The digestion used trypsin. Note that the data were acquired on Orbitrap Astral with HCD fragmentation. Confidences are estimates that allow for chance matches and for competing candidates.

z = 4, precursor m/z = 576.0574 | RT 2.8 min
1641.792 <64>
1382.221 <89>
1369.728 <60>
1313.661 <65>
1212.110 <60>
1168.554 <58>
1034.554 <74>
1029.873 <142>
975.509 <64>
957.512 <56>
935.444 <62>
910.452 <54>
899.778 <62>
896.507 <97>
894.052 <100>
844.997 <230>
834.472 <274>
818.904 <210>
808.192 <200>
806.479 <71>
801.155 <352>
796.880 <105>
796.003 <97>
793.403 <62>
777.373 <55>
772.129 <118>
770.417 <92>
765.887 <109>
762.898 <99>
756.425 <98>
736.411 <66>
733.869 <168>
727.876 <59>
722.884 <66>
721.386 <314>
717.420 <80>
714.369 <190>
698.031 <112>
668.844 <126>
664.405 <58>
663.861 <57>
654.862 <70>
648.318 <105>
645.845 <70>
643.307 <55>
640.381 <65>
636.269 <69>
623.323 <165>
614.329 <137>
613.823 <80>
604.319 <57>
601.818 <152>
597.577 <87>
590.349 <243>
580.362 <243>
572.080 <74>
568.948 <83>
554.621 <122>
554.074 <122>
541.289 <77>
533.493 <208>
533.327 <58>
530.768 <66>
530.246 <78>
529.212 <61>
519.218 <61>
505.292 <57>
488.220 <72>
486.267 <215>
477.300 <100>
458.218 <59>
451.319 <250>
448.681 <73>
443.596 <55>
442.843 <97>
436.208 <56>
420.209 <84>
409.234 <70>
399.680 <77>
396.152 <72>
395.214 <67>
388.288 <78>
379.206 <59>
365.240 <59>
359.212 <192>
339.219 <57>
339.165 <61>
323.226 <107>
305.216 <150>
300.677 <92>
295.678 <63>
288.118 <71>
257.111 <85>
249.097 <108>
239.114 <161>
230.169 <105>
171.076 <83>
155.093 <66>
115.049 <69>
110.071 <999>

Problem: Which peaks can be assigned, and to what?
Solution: 110.071 = imm H | 721.386 = b4 | 834.472 = b5 | 451.319 = y1 | 590.349 = b3 | 580.362 = y2 | 486.267 = b6++ | 359.212 = y3++ | 623.323 = y13+++ | 601.818 = y7++ | 305.216 = whole tag | 614.329 = b8++ | 717.420 = y3 | 541.289 = b7-H2O++ | 396.152 = int EEH | 806.479 = a5 | 654.862 = b9-H2O++ | 1313.661 = y8-NH3 | 975.509 = y5 | 379.206 = int LHQ | 533.327 = b2 | 663.861 = b9++

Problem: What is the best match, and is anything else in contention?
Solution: [TMTpro]-EVGMLHQQVEEHEK[TMTpro] (99%)

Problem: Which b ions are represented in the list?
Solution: b2, b3, b4, b5, b6, b8 and b9.

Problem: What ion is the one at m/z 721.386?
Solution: m/z 721.386 is labelled b4, which refers to the first 4 residues (EVGM), charge 1+.

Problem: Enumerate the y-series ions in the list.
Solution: y1, y2, y3, y5, y7 and y13.

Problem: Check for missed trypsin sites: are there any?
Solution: None.